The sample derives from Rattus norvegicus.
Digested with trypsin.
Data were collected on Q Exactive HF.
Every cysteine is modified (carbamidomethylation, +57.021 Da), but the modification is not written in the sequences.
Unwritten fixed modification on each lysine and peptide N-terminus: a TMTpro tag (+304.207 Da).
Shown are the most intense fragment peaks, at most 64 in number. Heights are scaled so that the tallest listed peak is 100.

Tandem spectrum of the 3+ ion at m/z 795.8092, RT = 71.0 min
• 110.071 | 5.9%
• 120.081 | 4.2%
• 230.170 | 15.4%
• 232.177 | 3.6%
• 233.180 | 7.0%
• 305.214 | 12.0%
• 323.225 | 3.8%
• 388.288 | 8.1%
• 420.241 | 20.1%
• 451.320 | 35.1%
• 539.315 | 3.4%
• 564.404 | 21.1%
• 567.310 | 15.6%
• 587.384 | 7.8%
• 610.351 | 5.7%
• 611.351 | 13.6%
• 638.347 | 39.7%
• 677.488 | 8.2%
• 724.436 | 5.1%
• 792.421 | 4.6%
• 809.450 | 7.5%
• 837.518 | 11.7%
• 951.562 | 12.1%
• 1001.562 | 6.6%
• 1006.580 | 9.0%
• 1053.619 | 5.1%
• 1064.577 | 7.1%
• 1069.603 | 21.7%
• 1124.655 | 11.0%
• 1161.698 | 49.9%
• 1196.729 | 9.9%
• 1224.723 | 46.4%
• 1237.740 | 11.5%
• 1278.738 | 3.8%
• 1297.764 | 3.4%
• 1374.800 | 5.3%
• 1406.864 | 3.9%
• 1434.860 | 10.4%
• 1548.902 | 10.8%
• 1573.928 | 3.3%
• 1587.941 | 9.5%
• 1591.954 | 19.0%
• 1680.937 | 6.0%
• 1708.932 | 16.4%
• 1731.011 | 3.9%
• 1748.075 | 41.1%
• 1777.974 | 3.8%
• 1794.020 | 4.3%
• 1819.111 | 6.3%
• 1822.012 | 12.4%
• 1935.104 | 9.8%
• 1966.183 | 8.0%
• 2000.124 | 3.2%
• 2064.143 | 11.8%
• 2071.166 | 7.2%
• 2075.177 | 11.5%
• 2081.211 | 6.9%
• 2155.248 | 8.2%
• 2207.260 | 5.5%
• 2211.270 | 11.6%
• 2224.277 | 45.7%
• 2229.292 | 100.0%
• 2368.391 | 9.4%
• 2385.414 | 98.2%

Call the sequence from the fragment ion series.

The neutral mass is 2384.406 Da for the 3+ precursor at m/z 795.8092.

y ions read from the C-terminal end; the starting point is water plus a proton (19.018):
y1 451.320: +432.302 = K(+304.21)
y2 564.404: +113.084 = L/I
y3 677.488: +113.084 = L/I
y4 837.518: +160.030 = C(+57.02)
y5 951.562: +114.044 = N
y7 1161.698: +210.136 = possibly L/I + P
y 1748.075: +586.377 = an unresolved gap
y 1819.111: +71.036 = A
y 1966.183: +147.072 = F
Step from the last y ion to MH+: 419.23 = D with the terminal +304.21

Series: b; read from: N-terminus; start: a proton (1.007):
b1 420.241: +419.234 = D with the terminal +304.21
b2 567.310: +147.069 = F
b3 638.347: +71.037 = A
b5 792.421: +154.074 = possibly G + P
b6 1224.723: +432.302 = K(+304.21)
b8 1434.860: +210.137 = possibly L/I + P
b9 1548.902: +114.042 = N
b10 1708.932: +160.030 = C(+57.02)
b11 1822.012: +113.080 = L/I
b12 1935.104: +113.092 = L/I
MH+ less water exceeds the last b ion by 432.30, corresponding to K(+304.21)

These steps get as far as DFA[154.074]K[210.137]NCLLK, leaving the gaps open. L = Leu or Ile.

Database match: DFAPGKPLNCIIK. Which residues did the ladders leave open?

PG accounts for the 154.074 gap (calc. 154.074).
PL accounts for the 210.137 gap (calc. 210.137).
Calculated mass 2384.407 Da; observed 2384.406 Da.

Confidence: 99%
Fragment annotation:
120.081,imm F
305.214,intact tag
420.241,b1
451.320,y1
539.315,a2
564.404,y2
567.310,b2
587.384,internal PGK
610.351,a3
638.347,b3
677.488,y3
792.421,b5
837.518,y4
951.562,y5
1161.698,y7
1196.729,a6
1224.723,b6
1406.864,a8
1434.860,b8
1548.902,b9
1680.937,a10
1708.932,b10
1748.075,y10
1794.020,a11
1819.111,y11
1822.012,b11
1935.104,b12
1966.183,y12
2385.414,parent